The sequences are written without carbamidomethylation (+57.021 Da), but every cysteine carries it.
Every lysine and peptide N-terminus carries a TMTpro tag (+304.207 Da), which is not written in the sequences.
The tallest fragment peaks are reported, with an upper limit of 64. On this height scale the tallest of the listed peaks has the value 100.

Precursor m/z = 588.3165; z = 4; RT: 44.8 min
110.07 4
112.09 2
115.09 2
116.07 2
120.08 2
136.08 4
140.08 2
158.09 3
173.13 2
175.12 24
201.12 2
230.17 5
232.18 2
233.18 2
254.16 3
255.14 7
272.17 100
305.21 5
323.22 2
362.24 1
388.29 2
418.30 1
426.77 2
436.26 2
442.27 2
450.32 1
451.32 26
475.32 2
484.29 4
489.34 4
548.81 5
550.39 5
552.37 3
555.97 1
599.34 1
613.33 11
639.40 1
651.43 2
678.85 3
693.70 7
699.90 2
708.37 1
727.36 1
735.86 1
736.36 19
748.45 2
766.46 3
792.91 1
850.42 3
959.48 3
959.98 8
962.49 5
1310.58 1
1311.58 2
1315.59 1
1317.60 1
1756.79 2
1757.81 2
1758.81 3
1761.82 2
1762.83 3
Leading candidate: KDDEEMDIDTVK [fairly high]
Modified residues: only the fixed ones
Chemical formula: C82[13C]21H171N17[15N]6O35S
Precursor error: -7.9 ppm
Bonds covered: 10 of 11
Source protein: Snurportin-1 (SNUPN, O95149)
Organism: Homo sapiens
Observed mass: 2349.237 Da
Residues the ladder does not order: K1-D2
Ion assignments: 305.21 intact tag, 426.77 b2(2+), 451.32 y1, 484.29 b3(2+), 548.81 b4(2+), 550.39 y2, 613.33 b5(2+), 651.43 y3, 678.85 b6(2+), 727.36 b7-H2O(2+), 736.36 b7(2+), 748.45 y4-H2O, 766.46 y4, 792.91 b8(2+), 850.42 b9(2+)

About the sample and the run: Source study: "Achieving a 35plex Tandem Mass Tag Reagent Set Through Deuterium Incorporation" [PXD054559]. Organism(s): Homo sapiens. Sample details: material: cells. The digestion used trypsin. Fragmented by HCD.